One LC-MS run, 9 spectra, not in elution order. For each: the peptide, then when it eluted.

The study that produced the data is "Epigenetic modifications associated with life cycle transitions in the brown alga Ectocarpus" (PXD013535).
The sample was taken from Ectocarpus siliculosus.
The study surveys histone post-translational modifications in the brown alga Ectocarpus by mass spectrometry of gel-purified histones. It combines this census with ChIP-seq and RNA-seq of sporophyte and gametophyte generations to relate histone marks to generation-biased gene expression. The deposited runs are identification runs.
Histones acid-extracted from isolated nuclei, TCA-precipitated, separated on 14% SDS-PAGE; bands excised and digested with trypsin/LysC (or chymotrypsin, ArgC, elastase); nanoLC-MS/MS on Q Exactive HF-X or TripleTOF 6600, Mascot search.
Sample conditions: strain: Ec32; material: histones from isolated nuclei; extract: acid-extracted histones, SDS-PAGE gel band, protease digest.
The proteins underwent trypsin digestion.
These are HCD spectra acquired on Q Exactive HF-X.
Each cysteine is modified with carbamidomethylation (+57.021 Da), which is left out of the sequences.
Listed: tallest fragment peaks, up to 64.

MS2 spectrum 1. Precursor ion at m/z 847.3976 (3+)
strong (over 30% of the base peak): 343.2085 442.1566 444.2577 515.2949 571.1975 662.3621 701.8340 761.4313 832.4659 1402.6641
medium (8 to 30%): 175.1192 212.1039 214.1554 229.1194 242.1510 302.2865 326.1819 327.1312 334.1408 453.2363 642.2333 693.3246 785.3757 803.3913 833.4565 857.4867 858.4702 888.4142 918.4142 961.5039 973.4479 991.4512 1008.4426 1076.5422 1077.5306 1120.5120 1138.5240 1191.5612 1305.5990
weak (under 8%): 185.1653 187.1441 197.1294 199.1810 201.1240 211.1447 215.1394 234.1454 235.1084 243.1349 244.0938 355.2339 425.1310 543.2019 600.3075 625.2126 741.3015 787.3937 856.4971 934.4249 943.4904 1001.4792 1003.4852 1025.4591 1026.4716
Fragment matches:
ion	m/z
y1+	175.1192
y3+	343.2085
y4+	444.2577
y5+	515.2949
y6+	662.3621
y7+	761.4313
y8+	832.4659
y9+	961.5039
y10+	1076.5422
y11+	1191.5612
y12+	1305.5990
y13+	1402.6641
y13++	701.8340
b2+	242.1510
b3+	355.2339
b7+	803.3913
b8+	934.4249
b9+	991.4512
b10+	1138.5240
y3-NH3+	326.1819
y9-H2O+	943.4904
y13-NH3++	693.3246
y17-NH3++	918.4142
b4-NH3+	453.2363
b5-NH3+	600.3075
b7-H2O+	785.3757
b9-H2O+	973.4479
b10-H2O+	1120.5120
a2+	214.1554
LD-CO internal	201.1240
PN internal	212.1039
LD internal	229.1194
PND internal	327.1312
DFA internal	334.1408
PNDD internal	442.1566
PNDDE internal	571.1975
PNDDEA internal	642.2333
Candidates, best first:
- QLLDFADMGFPNDDEAVFATPAR: 0.99
RT (min): 100.2

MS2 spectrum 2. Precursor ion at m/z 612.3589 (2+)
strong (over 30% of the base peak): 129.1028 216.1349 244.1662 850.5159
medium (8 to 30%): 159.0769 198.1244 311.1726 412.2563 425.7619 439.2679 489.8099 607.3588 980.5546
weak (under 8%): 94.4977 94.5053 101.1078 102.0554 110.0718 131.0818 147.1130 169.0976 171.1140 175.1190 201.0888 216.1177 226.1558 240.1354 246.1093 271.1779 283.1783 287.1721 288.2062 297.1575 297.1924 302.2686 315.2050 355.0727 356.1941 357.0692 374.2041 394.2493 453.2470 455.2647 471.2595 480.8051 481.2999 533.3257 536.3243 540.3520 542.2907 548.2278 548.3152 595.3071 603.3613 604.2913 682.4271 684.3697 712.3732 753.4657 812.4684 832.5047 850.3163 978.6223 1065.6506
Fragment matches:
ion	m/z
y1+	147.1130
y2+	244.1662
y3+	315.2050
y4+	412.2563
y5+	540.3520
y7+	682.4271
y8+	753.4657
y9+	850.5159
y9++	425.7619
y10++	489.8099
y11+	1065.6506
y11++	533.3257
b2+	159.0769
b3+	246.1093
b4+	374.2041
b5+	471.2595
b6+	542.2907
b8+	684.3697
b9+	812.4684
b10++	455.2647
b11+	980.5546
y1-H2O+	129.1028
y2-H2O+	226.1558
y3-H2O+	297.1924
y4-H2O+	394.2493
y10-NH3++	481.2999
b4-H2O+	356.1941
b5-H2O+	453.2470
a2+	131.0818
prec-H2O++	603.3613
PA internal	169.0976
SK-H2O internal	198.1244
SK internal	216.1349
PAA internal	240.1354
AAK internal	271.1779
ASK internal	287.1721
PAAA internal	311.1726
PAAAK internal	439.2679
PAAAKP internal	536.3243
immonium K	101.1078
Candidates, best first:
- SASKPAAAKPAPK: 0.99
RT (min): 16.1

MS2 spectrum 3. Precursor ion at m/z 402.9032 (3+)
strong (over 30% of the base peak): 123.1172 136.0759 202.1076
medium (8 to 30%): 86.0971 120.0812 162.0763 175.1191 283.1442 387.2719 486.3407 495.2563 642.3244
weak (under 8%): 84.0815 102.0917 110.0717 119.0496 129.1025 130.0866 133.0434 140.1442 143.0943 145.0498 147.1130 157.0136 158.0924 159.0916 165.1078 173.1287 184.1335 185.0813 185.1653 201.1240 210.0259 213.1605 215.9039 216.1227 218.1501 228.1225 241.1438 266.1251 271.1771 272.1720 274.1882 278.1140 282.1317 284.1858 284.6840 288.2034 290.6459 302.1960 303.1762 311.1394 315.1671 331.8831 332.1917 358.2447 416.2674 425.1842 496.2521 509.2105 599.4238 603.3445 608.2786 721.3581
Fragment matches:
ion	m/z
y1+	175.1191
y2+	288.2034
y3+	387.2719
y4+	486.3407
y5+	599.4238
b3+	266.1251
b5+	509.2105
b6+	608.2786
b7+	721.3581
y1-NH3+	158.0924
y2-NH3+	271.1771
immonium L/I	86.0971
immonium H	110.0717
Candidates, best first:
- AGHQDVLVVLR: 0.99
RT (min): 45.8

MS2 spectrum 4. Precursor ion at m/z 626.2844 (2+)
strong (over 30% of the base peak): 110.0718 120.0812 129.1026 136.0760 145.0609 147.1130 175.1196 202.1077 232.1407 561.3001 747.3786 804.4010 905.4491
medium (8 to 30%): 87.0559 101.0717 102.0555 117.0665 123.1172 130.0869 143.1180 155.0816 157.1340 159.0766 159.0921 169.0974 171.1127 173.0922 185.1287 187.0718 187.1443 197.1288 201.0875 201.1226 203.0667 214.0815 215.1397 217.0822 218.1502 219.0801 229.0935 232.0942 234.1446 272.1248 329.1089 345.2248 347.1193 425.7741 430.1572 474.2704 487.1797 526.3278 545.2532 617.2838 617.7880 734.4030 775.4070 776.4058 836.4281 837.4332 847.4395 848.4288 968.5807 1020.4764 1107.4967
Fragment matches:
ion	m/z
y1+	175.1196
y2+	232.1407
y3+	345.2248
y4+	474.2704
y5+	561.3001
y6+	747.3786
y7+	804.4010
y8+	905.4491
y9+	1020.4764
b2+	145.0609
b3+	232.0942
b4+	347.1193
y10-H2O++	545.2532
b3-H2O+	214.0815
b4-H2O+	329.1089
b5-H2O+	430.1572
b6-H2O+	487.1797
a2+	117.0665
prec-H2O++	617.2838
IG-CO internal	143.1180
TG internal	159.0766
IG internal	171.1127
SD internal	203.0667
DT internal	217.0822
immonium E	102.0555
immonium W	159.0921
prec-H2O++ isotope	617.7880
Candidates, best first:
- SGSDTGWSEIGR: 0.99
RT (min): 44.8

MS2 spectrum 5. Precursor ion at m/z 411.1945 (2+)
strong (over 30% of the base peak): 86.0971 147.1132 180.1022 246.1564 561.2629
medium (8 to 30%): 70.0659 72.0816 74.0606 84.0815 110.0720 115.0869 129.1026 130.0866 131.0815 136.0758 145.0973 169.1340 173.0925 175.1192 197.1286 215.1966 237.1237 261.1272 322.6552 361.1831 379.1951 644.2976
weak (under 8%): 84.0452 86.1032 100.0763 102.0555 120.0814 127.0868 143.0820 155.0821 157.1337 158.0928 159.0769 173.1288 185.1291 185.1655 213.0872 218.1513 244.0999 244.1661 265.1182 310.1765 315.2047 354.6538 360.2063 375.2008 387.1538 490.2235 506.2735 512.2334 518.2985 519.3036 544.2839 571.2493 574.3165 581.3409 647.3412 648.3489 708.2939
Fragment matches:
ion	m/z
y1+	175.1192
y2+	246.1564
y3+	361.1831
y4+	490.2235
y5+	561.2629
y6+	708.2939
y6++	354.6538
b2+	261.1272
y1-NH3+	158.0928
y6-CH4SO+	644.2976
y6-CH4SO++	322.6552
b2-CH4SO+	197.1286
b5-CH4SO+	512.2334
prec-CH4SO++	379.1951
AEDA internal	387.1538
immonium E-H2O	84.0452
immonium L/I	86.0971
immonium E	102.0555
Candidates, best first:
- LM(+15.99)AEDAR: 0.99
RT (min): 20.0

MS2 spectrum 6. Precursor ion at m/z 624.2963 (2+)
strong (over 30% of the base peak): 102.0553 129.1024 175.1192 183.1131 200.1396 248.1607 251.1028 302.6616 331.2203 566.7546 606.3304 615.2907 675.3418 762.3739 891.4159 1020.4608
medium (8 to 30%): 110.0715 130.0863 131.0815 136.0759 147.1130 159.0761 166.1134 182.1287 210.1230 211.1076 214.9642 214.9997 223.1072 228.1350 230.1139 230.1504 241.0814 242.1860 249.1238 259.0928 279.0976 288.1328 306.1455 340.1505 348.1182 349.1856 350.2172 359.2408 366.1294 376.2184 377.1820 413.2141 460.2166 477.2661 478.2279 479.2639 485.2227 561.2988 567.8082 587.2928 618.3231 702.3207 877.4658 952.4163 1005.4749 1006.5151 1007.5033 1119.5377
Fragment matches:
ion	m/z
y1+	175.1192
y3+	359.2408
y5+	561.2988
y6+	618.3231
y7+	675.3418
y8+	762.3739
y9+	891.4159
y10+	1020.4608
y11+	1119.5377
b2+	228.1350
b2-H2O+	210.1230
b2-NH3+	211.1076
b3-NH3+	340.1505
a2+	200.1396
prec-H2O++	615.2907
immonium E	102.0553
Candidates, best first:
- QVEESGGSDAIR: 0.99
RT (min): 25.3

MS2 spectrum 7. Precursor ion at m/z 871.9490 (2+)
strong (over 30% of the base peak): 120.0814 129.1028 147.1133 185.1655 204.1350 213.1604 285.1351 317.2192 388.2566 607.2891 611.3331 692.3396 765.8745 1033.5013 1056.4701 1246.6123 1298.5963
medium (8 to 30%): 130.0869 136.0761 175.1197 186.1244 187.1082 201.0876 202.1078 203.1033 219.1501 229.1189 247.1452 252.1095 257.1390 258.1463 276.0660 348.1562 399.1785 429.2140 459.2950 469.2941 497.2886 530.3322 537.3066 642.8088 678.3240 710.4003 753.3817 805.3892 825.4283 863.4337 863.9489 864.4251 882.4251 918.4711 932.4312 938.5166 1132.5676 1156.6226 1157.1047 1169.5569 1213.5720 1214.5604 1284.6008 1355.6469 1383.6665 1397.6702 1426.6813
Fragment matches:
ion	m/z
y1+	147.1133
y2+	204.1350
y3+	317.2192
y4+	388.2566
y5+	459.2950
y6+	530.3322
y8+	805.3892
y9+	918.4711
y10+	1033.5013
y11+	1132.5676
y12+	1246.6123
y13+	1383.6665
y13++	692.3396
y14++	765.8745
b2+	213.1604
b4+	497.2886
b5+	611.3331
b6+	710.4003
b7+	825.4283
b8+	938.5166
b10+	1213.5720
b10++	607.2891
b11+	1284.6008
b11++	642.8088
b12+	1355.6469
b12++	678.3240
b13+	1426.6813
y1-H2O+	129.1028
y1-NH3+	130.0869
y2-H2O+	186.1244
y2-NH3+	187.1082
a2+	185.1655
a4+	469.2941
prec-NH3++	863.4337
VF-CO internal	219.1501
DL internal	229.1189
VF internal	247.1452
HN internal	252.1095
FH-CO internal	257.1390
CD internal	276.0660
FH internal	285.1351
FHN internal	399.1785
immonium F	120.0814
Candidates, best first:
- LVFHNVDLCDAAALGK: 0.99
RT (min): 63.8

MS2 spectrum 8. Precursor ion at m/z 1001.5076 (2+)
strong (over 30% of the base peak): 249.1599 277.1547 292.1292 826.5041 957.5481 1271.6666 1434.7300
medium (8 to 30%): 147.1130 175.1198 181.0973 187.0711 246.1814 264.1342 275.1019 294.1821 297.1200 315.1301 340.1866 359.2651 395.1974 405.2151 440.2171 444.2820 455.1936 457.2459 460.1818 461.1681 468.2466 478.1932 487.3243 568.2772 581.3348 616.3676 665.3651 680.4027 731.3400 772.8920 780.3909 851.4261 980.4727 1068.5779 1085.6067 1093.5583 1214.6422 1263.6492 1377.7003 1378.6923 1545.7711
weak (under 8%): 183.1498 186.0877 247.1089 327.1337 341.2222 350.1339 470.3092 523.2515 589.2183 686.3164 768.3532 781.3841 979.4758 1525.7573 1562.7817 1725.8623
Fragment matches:
ion	m/z
y1+	147.1130
y2+	246.1814
y3+	359.2651
y4+	487.3243
y5+	616.3676
y7+	826.5041
y8+	957.5481
y9+	1085.6067
y10+	1214.6422
y11+	1271.6666
y12+	1434.7300
y13+	1562.7817
y14+	1725.8623
b2+	277.1547
b3+	440.2171
b4+	568.2772
b5+	731.3400
y9-NH3+	1068.5779
y13-NH3+	1545.7711
y13-H2O++	772.8920
a2+	249.1599
GE internal	187.0711
YQ-CO internal	264.1342
YQ internal	292.1292
GEQ-H2O internal	297.1200
GEQ internal	315.1301
PLE internal	340.1866
YGE internal	350.1339
LYQ internal	405.2151
YQY internal	455.1936
PLEQ internal	468.2466
QYGE internal	478.1932
PLEQLV internal	680.4027
Candidates, best first:
- YLYQYGEQMPLEQLVK: 0.99
RT (min): 81.1

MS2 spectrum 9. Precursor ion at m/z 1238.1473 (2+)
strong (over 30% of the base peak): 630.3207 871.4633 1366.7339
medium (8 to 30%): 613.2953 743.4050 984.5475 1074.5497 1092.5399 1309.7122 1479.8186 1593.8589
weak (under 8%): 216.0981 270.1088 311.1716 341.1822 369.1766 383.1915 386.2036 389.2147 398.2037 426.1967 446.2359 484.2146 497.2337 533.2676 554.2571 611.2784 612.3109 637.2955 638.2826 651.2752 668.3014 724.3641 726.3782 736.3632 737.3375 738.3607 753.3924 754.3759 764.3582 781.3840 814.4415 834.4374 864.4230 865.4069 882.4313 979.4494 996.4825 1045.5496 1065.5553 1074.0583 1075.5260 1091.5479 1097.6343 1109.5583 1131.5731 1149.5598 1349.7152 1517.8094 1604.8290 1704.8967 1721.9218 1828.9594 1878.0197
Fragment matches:
ion	m/z
y3+	389.2147
y4+	446.2359
y5+	533.2676
y6+	630.3207
y7+	743.4050
y8+	814.4415
y9+	871.4633
y10+	984.5475
y11+	1097.6343
y13+	1309.7122
y14+	1366.7339
y15+	1479.8186
y16+	1593.8589
y17+	1721.9218
y19+	1878.0197
y21++	1045.5496
y22++	1074.0583
b2+	216.0981
b4+	386.2036
b8+	754.3759
b9+	882.4313
b10+	996.4825
b11+	1109.5583
b16+	1604.8290
y6-H2O+	612.3109
y6-NH3+	613.2953
y7-NH3+	726.3782
y14-NH3+	1349.7152
y17-NH3+	1704.8967
y22-NH3++	1065.5553
b3-H2O+	311.1716
b4-NH3+	369.1766
b7-H2O+	637.2955
b7-NH3+	638.2826
b8-H2O+	736.3632
b9-H2O+	864.4230
b9-NH3+	865.4069
b10-NH3+	979.4494
b11-H2O+	1091.5479
b11-NH3+	1092.5399
b12-NH3+	1149.5598
b19-NH3+	1828.9594
GPD internal	270.1088
LGPD internal	383.1915
PSGNQ internal	484.2146
PDGVQ internal	497.2337
PDGVQN internal	611.2784
Candidates, best first:
- NTLGPDGVQNLGPDIIGALPSGNQK: 0.99
RT (min): 82.7